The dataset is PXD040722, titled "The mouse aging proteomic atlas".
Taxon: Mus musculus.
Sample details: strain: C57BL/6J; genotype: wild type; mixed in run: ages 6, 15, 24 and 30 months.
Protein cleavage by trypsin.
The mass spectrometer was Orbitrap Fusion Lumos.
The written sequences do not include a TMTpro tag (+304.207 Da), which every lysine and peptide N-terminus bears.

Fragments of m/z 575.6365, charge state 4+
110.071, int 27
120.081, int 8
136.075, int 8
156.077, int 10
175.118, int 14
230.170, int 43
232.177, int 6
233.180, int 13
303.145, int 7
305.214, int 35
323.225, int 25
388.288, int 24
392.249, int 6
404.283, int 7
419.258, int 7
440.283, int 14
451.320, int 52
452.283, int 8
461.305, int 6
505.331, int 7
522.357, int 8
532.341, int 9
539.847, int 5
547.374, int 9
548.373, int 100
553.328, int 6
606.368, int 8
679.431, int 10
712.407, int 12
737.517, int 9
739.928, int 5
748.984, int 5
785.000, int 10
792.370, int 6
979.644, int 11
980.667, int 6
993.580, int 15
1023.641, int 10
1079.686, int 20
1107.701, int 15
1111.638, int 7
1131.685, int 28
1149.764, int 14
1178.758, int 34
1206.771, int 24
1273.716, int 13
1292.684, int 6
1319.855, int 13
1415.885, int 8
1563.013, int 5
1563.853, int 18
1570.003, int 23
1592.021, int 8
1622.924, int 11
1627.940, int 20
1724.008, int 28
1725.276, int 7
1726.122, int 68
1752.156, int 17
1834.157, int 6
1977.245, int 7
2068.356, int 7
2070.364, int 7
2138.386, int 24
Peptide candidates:
#1 KLEQVIKPK, probability 99%
PTMs: only the fixed ones | Calculated monoisotopic mass: 2298.5145 Da | Mass error: +1.0 ppm | Matched intensity: 28% | Cleavages seen: 7 of 8 | Organism: Mus musculus | Observed mass: 2298.517 Da
Peak labels: 451.320 y1, 548.373 y2, 980.667 y3, 1563.013 y8, 737.517 b1, 979.644 b3, 1107.701 b4, 1206.771 b5, 1319.855 b6, 1752.156 b7, 305.214 whole tag